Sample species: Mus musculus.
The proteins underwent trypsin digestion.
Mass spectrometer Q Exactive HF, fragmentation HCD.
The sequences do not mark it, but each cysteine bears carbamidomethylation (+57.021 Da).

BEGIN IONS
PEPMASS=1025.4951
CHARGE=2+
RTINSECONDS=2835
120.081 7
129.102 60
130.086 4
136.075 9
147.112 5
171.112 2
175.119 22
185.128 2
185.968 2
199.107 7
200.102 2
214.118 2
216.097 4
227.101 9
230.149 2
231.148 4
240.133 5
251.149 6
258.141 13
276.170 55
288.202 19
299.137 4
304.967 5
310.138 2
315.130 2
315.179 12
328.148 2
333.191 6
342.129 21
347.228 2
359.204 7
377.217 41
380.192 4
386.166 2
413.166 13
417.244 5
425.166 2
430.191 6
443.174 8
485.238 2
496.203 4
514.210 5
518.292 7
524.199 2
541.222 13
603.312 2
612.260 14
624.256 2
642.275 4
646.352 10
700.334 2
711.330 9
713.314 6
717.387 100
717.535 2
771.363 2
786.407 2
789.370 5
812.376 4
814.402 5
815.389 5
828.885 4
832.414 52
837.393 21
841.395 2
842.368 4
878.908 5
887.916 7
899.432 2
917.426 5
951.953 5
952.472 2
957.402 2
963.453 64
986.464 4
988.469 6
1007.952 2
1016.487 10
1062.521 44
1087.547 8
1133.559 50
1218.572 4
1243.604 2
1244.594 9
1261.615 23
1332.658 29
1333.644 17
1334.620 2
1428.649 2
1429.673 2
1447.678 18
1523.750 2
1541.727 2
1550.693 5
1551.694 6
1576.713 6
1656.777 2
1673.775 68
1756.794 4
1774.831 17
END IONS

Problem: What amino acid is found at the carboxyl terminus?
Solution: The residue is arginine (R).

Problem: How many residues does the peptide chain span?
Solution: 18 amino acid residues.

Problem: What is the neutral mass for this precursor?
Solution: Evaluating 2 × (m/z − 1.00728) gives 2048.976 Da.

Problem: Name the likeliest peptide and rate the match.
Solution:
1) FKTPEDAQAVMN[+0.9840]AQTEIR (0.99)

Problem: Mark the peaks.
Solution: imm F at 120.081, int(AV) at 171.112, y1 at 175.119, int(TP) at 199.107, int(AQ) at 200.102, int(PE) at 227.101, int(KT) at 230.149, b2 at 276.170, y2 at 288.202, int(TPE-H2O) at 310.138, int(DAQ) at 315.130, int(TPE) at 328.148, int(PED) at 342.129, b3-H2O at 359.204, b3 at 377.217, int(DAQA) at 386.166, int(PEDA) at 413.166, y3 at 417.244, int(AQTE) at 430.191, int(TPED) at 443.174, y4 at 518.292, int(PEDAQ) at 541.222, b5 at 603.312, int(PEDAQA) at 612.260, y5 at 646.352, b6-H2O at 700.334, y6 at 717.387, b7-H2O at 771.363, b7 at 789.370, y7-H2O at 814.402, y7-NH3 at 815.389, y15-NH3(2+) at 828.885, y7 at 832.414, y15(2+) at 837.393, y16-H2O(2+) at 878.908, y16(2+) at 887.916, b8-H2O at 899.432, b8 at 917.426, y17(2+) at 951.953, y8 at 963.453, b9 at 988.469, precursor-H2O(2+) at 1016.487, y9 at 1062.521, b10 at 1087.547, y10 at 1133.559, b11 at 1218.572, y11-H2O at 1243.604, y11-NH3 at 1244.594, y11 at 1261.615, y12 at 1332.658, y13-H2O at 1429.673, y13 at 1447.678, y14 at 1576.713, y15 at 1673.775, y16 at 1774.831